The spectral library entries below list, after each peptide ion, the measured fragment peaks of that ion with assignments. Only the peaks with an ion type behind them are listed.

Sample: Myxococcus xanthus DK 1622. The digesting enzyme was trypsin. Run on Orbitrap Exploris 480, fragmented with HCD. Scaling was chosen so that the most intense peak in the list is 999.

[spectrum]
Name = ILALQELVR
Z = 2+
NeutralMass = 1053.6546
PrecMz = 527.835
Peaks
298.213 <148> "b3",
387.271 <62> "y3",
516.316 <104> "y4",
644.377 <269> "y5",
757.457 <176> "y6",
828.493 <999> "y7"
How sure: 99%